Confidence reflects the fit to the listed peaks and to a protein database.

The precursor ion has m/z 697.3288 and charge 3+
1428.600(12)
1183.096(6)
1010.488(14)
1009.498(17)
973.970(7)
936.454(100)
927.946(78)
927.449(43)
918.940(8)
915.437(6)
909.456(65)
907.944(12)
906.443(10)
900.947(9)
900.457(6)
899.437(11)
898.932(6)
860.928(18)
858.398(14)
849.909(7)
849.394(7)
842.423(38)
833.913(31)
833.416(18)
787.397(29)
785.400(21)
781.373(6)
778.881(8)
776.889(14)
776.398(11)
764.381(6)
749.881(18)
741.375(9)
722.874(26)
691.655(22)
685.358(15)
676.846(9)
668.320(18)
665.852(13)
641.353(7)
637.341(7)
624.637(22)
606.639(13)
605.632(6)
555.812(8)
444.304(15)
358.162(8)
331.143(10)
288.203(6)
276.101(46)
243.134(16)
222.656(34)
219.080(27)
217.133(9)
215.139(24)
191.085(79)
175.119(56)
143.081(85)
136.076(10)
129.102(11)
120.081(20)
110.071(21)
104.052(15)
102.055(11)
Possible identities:
1. SMGMNAEAYRWYADLRR: 0.98
Formula: C90H136N28O26S2
Calculated mass: 2088.9622 Da
Explained intensity: 60%
Bonds covered: 9 of 16
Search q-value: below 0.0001
Protein: Asparagine--tRNA ligase (asnS, B2UPZ1)
Precursor neutral mass: 2088.965 Da
Residues whose order the peaks leave open: A8-D14, L15-R16
Labelled peaks: 102.055 imm. E; 104.052 imm. M; 136.076 imm. Y; 175.119 y1; 191.085 a2; 219.080 b2; 222.656 y3++; 276.101 b3; 444.304 y3; 605.632 y14+++; 624.637 y15+++; 668.320 y16+++; 676.846 y10-NH3++; 685.358 y10++; 691.655 precursor-NH3+++; 741.375 y11-NH3++; 749.881 y11++; 776.398 y6-NH3; 776.889 y12-NH3++; 785.400 y12++; 833.416 y13-H2O++; 833.913 y13-NH3++; 842.423 y13++; 898.932 y14-H2O++; 899.437 y14-H2O++ iso1; 907.944 y14++; 927.449 y15-H2O++; 927.946 y15-NH3++; 936.454 y15++

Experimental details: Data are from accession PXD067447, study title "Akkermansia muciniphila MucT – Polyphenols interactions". Species sampled: Akkermansia muciniphila ATCC BAA-835. Experimental condition: strain: MucT (ATCC BAA-835); material: cells; medium: basal medium; treatment: vehicle control; time: 12 h. Enzyme used for proteolysis: trypsin. Fragmentation was carried out by HCD, with Orbitrap Exploris 480 as the instrument.